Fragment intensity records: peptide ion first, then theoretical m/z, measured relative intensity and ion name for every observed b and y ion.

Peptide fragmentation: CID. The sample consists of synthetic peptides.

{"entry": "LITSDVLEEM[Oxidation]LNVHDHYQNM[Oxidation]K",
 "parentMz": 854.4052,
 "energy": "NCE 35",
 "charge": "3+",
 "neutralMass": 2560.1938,
 "mass": [328.2231,408.1911,530.2820,544.7325,594.2667,629.3505,651.2882,699.3130,707.8303,742.4345,781.3480,805.9084,836.3719,845.8693,871.4771,910.3906,931.9513,951.3989,966.9326,1013.4830,1016.4668,1073.9802,1077.5122,1088.4578,1117.4962,1134.5337,1147.5552,1168.0201,1208.0514,1224.5621],
 "i": [2,1,3,4,5,7,6,2,3,3,5,3,22,27,1,21,3,1,36,1,13,13,1,2,22,1,1,100,2,1],
 "assignment": ["b(3)","y(3)","b(5)","y(8)^2+","y(9)^2+","b(6)","y(10)^2+","y(5)","y(11)^2+","b(7)","y(12)^2+","b(14)^2+","y(6)","y(13)^2+","b(8)","y(14)^2+","b(16)^2+","y(7)","y(15)^2+","b(17)^2+","y(16)^2+","y(17)^2+","b(18)^2+","y(8)","y(18)^2+","b(19)^2+","b(10)","y(19)^2+","b(20)^2+","y(20)^2+"]}

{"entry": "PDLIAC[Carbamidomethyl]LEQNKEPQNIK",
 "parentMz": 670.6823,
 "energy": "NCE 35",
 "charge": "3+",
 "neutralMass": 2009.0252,
 "mass": [213.0870,326.1711,439.2551,485.7694,510.2922,549.7988,599.3511,614.3200,641.8267,706.3480,728.3937,750.8774,783.4069,786.3959,842.9380,856.4887,875.9250,899.4800,912.4495,932.4671,956.9935,970.5316,1040.5081],
 "i": [10,16,6,2,4,2,18,4,2,6,5,26,3,100,54,2,2,58,2,2,29,2,1],
 "assignment": ["b(2)","b(3)","b(4)","y(8)^2+","b(5)","y(9)^2+","y(5)","y(10)^2+","b(11)^2+","b(12)^2+","y(6)","y(12)^2+","b(7)","y(13)^2+","y(14)^2+","y(7)","b(15)^2+","y(15)^2+","b(8)","b(16)^2+","y(16)^2+","y(8)","b(9)"]}

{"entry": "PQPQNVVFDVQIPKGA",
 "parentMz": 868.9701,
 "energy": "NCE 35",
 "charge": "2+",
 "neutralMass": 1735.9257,
 "mass": [275.1714,372.2242,451.2299,485.3082,537.3031,565.2729,586.8373,613.3668,664.3413,707.8881,712.4352,756.4145,763.4097,795.9355,820.4437,824.4463,827.4622,910.4781,974.5306,1025.5051,1073.5990,1124.5735,1172.6674,1252.6321,1286.7103,1365.7162,1511.8217],
 "i": [1,35,2,8,3,3,1,5,9,2,22,100,11,4,7,40,12,5,15,16,21,9,4,10,5,42,43],
 "assignment": ["y(3)","y(4)","b(4)","y(5)","y(10)^2+","b(5)","y(11)^2+","y(6)","b(6)","y(13)^2+","y(7)","y(14)^2+","b(7)","b(14)^2+","y(15)^2+","b(15)^2+","y(8)","b(8)","y(9)","b(9)","y(10)","b(10)","y(11)","b(11)","y(12)","b(12)","y(14)"]}

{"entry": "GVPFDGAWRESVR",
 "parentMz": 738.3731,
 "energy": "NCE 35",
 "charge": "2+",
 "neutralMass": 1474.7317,
 "mass": [361.2194,480.7541,490.2620,538.2676,573.2667,651.3173,660.3282,960.5010,1115.5269,1301.6273,1319.6492],
 "i": [4,100,3,1,1,9,18,2,3,3,1],
 "assignment": ["y(3)","y(8)^2+","y(4)","y(9)^2+","b(6)","b(12)^2+","y(11)^2+","y(8)","b(10)","b(12)","y(11)"]}

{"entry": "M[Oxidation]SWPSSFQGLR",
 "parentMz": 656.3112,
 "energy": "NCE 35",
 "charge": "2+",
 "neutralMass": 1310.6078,
 "mass": [235.0747,345.2245,421.1540,446.2378,473.2831,539.2775,620.3515,707.3835,794.4155,891.4683,967.3978,1077.5476,1137.5034],
 "i": [5,4,46,2,3,18,3,3,4,100,2,6,3],
 "assignment": ["b(2)","y(3)","b(3)","y(8)^2+","y(4)","y(9)^2+","y(5)","y(6)","y(7)","y(8)","b(8)","y(9)","b(10)"]}

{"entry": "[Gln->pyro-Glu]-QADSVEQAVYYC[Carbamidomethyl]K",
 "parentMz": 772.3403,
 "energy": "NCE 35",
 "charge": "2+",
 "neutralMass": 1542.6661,
 "mass": [298.1034,307.1435,385.1354,466.2207,470.2068,484.2038,530.7421,613.2464,623.7922,633.2701,681.3057,716.8243,732.3385,741.3050,803.3756,812.3421,911.4105,931.4342,1060.4768,1074.4739,1159.5452,1237.5371,1397.5677],
 "i": [1,9,5,15,36,10,1,11,3,100,3,3,18,13,20,38,80,14,27,34,2,11,4],
 "assignment": ["b(3)","y(2)","b(4)","y(7)^2+","y(3)","b(5)","y(8)^2+","b(6)","y(10)^2+","y(4)","y(11)^2+","y(12)^2+","y(5)","b(7)","y(6)","b(8)","b(9)","y(7)","y(8)","b(10)","y(9)","b(11)","b(12)"]}

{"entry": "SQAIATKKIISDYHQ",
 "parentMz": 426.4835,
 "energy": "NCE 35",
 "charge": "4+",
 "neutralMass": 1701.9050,
 "mass": [147.0764,216.0979,400.2191,414.7505,435.2383,447.1987,472.9330,496.6121,502.2640,519.6192,527.8346,539.2983,562.2256,566.3115,616.8353,649.2576,652.3539,710.3958],
 "i": [2,6,4,2,2,3,3,100,1,5,4,4,1,1,1,2,6,1],
 "assignment": ["y(1)","b(2)","b(4)","b(8)^2+","y(11)^3+","y(3)","y(12)^3+","y(13)^3+","y(8)^2+","b(14)^3+","b(10)^2+","y(14)^3+","y(4)","y(9)^2+","y(10)^2+","y(5)","y(11)^2+","b(13)^2+"]}

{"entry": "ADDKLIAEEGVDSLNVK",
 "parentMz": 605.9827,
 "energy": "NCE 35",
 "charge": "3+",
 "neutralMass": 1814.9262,
 "mass": [246.1812,328.6843,360.2242,387.7214,416.2322,428.7242,430.1932,473.3082,480.7535,493.2455,521.7562,543.2773,545.2748,560.3402,571.2904,580.7933,628.8039,637.3353,656.3614,672.3199,675.3672,693.8774,727.3985,728.8619,757.9249,774.4356,785.8834,815.4384,831.4570,835.4176,856.4411,872.9518,960.4996,985.4836,1042.5051],
 "i": [4,2,13,8,8,6,4,12,11,24,23,4,8,22,29,11,10,3,29,13,100,2,14,12,3,17,8,9,31,20,16,4,6,10,17],
 "assignment": ["y(2)","b(6)^2+","y(3)","y(7)^2+","y(8)^2+","b(8)^2+","b(4)","y(4)","y(9)^2+","b(9)^2+","b(10)^2+","b(5)","y(10)^2+","y(5)","b(11)^2+","y(11)^2+","b(12)^2+","y(12)^2+","b(6)","b(13)^2+","y(6)","y(13)^2+","b(7)","b(14)^2+","y(14)^2+","y(7)","b(15)^2+","y(15)^2+","y(8)","b(16)^2+","b(8)","y(16)^2+","y(9)","b(9)","b(10)"]}

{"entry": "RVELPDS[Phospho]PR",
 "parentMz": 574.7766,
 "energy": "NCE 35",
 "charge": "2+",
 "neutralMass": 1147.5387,
 "mass": [175.1190,256.1768,272.1717,385.2194,439.1701,447.1919,496.7261,498.3035,554.1970,651.2498,710.3832,764.3339,877.3815,992.4448],
 "i": [8,2,100,10,11,1,1,14,3,8,20,5,3,2],
 "assignment": ["y(1)","b(2)","y(2)","b(3)","y(3)","y(7)^2+","y(8)^2+","b(4)","y(4)","y(5)","b(6)","y(6)","b(7)","y(8)"]}

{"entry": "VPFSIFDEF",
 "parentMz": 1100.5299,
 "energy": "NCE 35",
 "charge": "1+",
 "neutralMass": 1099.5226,
 "mass": [344.1969,410.1558,431.2289,544.3130,557.2242,670.3083,691.3813,757.3403,806.4083,904.4087,935.4509,1001.4615],
 "i": [2,1,4,12,3,3,15,3,37,2,100,11],
 "assignment": ["b(3)","y(3)","b(4)","b(5)","y(4)","y(5)","b(6)","y(6)","b(7)","y(7)","b(8)","y(8)"]}

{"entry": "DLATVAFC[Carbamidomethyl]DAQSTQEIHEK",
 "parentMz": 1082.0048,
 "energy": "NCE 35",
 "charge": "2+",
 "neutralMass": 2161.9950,
 "mass": [401.2031,413.2143,500.2715,526.2984,571.3086,643.3046,655.3409,718.3770,723.3199,783.3995,796.8541,832.3727,878.4077,881.9069,884.4472,932.4307,944.4307,967.9493,971.4792,993.4346,1008.9520,1024.4913,1064.4717,1099.5378,1170.5750,1192.5303,1279.5624,1285.6019,1380.6100,1445.6326,1508.6686,1592.7009,1637.7112,1663.7380,1750.7953,1762.8065,1863.8541,1887.8541],
 "i": [5,21,6,23,9,2,22,9,3,15,6,36,10,34,32,45,4,32,86,18,7,15,100,17,61,15,9,38,3,76,2,63,7,83,11,8,2,11],
 "assignment": ["b(4)","y(3)","b(5)","y(4)","b(6)","y(11)^2+","y(5)","b(7)","y(12)^2+","y(6)","y(13)^2+","y(14)^2+","b(8)","y(15)^2+","y(7)","y(16)^2+","b(17)^2+","y(17)^2+","y(8)","b(9)","b(18)^2+","y(18)^2+","b(10)","y(9)","y(10)","b(11)","b(12)","y(11)","b(13)","y(12)","b(14)","y(13)","b(15)","y(14)","b(16)","y(15)","y(16)","b(17)"]}